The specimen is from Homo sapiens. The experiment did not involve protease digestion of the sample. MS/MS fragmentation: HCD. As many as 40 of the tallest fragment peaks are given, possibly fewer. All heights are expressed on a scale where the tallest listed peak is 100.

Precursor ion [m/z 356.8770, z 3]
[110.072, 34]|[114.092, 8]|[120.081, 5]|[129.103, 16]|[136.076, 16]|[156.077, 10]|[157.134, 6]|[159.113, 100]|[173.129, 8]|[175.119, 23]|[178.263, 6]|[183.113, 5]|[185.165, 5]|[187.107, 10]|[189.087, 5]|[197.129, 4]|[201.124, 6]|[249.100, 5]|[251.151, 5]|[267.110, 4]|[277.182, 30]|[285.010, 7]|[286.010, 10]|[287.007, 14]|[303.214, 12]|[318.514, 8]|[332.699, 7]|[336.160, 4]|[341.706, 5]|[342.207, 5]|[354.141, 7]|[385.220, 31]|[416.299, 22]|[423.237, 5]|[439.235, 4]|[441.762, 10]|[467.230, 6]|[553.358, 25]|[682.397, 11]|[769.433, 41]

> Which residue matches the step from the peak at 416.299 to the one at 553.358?
Observed difference: 137.059. Matching residue: histidine (H). Residue mass: 137.059.

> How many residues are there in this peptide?
The peptide has 9 residues.

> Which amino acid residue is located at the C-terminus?
R, arginine.

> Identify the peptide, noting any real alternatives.
1) SVISEHIKR | near certain

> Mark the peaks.
ion	m/z
y1	175.12
y2	303.21
y3	416.30
y4	553.36
y4(2+)	277.18
y5	682.40
y5(2+)	341.71
y6	769.43
y6(2+)	385.22
y7(2+)	441.76
b2	187.11
y5-18(2+)	332.70
a2	159.11
internal IS-28	173.13
internal IS-18	183.11
internal IS	201.12
internal EH-18	249.10
internal HI	251.15
internal EH	267.11
internal SEH	354.14
H immonium	110.07

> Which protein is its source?
Activity-dependent neuroprotector homeobox protein 2 (ADNP2, Q6IQ32), residues 249 to 257.

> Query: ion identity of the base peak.
mz=159.113; ion=a2; description=the first 2 residues (SV), charge 1+, minus CO